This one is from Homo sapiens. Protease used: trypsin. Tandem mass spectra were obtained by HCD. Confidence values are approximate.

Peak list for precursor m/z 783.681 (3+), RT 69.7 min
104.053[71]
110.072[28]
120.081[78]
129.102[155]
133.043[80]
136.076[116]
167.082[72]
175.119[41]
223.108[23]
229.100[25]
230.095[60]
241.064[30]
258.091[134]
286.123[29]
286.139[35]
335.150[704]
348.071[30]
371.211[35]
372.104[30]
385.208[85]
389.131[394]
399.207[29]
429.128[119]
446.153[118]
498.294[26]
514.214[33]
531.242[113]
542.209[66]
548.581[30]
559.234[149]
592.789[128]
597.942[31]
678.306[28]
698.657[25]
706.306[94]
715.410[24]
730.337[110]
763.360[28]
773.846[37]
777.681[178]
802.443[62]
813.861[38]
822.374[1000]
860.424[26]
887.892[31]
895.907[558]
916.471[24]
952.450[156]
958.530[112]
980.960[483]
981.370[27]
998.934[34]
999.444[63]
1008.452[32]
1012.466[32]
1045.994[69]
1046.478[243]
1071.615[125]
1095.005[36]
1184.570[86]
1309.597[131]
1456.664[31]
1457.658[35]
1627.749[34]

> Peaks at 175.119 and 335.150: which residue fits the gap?
Difference 160.031, in line with cysteine (C) with carbamidomethylation (residue mass 160.031).

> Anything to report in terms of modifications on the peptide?
Yes, it carries carbamidomethylation on C1, carbamidomethylation on C11 and carbamidomethylation on C18.

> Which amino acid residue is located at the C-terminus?
Arginine, R.

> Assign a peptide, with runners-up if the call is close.
C[Carbamidomethyl]PMGLFPTQQC[Carbamidomethyl]PQRPTDC[Carbamidomethyl]R
Conf.: very high
Alternative assignments: none close

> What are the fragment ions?
- 175.119: y1
- 335.150: y2
- 773.846: y12++
- 822.374: y13++
- 895.907: y14++
- 952.450: y15++
- 980.960: y16++
- 1046.478: y17++
- 1095.005: y18++
- 730.337: y18+++
- 258.091: b2
- 389.131: b3
- 446.153: b4
- 559.234: b5
- 706.306: b6
- 1012.466: y8-NH3
- 813.861: y13-NH3++
- 999.444: b17-NH3++
- 133.043: a1
- 230.095: a2
- 531.242: a5
- 678.306: a6
- 777.681: prec-H2O+++
- 229.100: internal PM
- 286.123: internal PMG
- 399.207: internal PMGL
- 104.053: imm. M
- 120.081: imm. F